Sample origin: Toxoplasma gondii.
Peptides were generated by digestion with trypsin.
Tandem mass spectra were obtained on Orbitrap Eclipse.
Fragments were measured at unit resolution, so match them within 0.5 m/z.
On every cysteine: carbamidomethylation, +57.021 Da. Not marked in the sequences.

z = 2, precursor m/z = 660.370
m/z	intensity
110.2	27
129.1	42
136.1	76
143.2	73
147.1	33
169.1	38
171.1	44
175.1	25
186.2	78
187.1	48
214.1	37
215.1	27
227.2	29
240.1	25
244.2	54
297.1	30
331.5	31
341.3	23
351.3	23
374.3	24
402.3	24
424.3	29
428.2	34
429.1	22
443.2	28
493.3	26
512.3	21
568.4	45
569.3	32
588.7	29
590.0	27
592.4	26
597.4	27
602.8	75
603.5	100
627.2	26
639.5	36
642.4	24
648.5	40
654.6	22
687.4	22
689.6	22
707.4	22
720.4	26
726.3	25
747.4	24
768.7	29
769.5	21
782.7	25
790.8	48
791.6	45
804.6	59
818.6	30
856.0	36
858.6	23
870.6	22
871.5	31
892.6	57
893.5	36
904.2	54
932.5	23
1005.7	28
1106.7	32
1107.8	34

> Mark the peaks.
m/z 147.1: y1 +K
m/z 374.3: y4 +VGA
m/z 592.4: y6 +AF
m/z 720.4: y7 +Q
m/z 892.6: y9 +TA
m/z 1005.7: y10 +L
m/z 1106.7: y11 +T
m/z 603.5: y12^2 +V
m/z 214.1: b2 +NV
m/z 428.2: b4 +TL
m/z 129.1: y1-H2O
m/z 297.1: b3-H2O
m/z 512.3: b5-NH3
m/z 186.2: a2
m/z 893.5: y9 M+1

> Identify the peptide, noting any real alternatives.
NVTLTAQAFVGAK
Confidence: secure